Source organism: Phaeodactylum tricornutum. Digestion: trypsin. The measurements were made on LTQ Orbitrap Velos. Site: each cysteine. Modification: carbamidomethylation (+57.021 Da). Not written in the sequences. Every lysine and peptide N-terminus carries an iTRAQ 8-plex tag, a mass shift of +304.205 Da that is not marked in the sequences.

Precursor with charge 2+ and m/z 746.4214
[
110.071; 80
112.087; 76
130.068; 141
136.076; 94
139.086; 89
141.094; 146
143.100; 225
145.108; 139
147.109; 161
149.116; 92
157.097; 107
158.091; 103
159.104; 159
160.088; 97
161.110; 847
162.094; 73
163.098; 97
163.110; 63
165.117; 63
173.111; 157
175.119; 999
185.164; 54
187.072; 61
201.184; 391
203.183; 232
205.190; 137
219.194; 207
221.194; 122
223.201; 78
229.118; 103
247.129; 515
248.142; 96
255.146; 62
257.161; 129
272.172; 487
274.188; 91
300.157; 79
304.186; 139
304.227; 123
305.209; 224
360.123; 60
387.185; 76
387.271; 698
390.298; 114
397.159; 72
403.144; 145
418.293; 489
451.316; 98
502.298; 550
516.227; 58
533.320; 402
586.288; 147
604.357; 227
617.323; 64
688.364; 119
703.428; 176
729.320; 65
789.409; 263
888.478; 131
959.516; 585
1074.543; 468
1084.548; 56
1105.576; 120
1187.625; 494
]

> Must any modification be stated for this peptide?
None.

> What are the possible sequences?
IDAVTADDLVR
Posterior probability: 99%

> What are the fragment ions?
y1	175.119
y3	387.271
y9	959.516
y4	502.298
b1	418.293
y10	1074.543
b2	533.320
y7	789.409
b3	604.357
b4	703.428
internal-TADD	403.144
y8	888.478
y2-NH3	257.161
b8	1105.576
y6	688.364
a1	390.298
y1-NH3	158.091
internal-DL	229.118
y2	274.188
y5-H2O²⁺	300.157
R-NH3 immonium	112.087
internal-DAVT	387.185
y5	617.323
internal-DA	187.072

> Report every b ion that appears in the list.
b1, b2, b3, b4 and b8.

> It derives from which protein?
Mitochondrial processing peptidase (PTTT1_LOCUS19723, A0A8J9X1Y6), residues 398 to 408.

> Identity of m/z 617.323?
The ion y5 accounts for m/z 617.323: the last 5 residues (DDLVR), charge 1+.

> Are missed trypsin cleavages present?
There are none.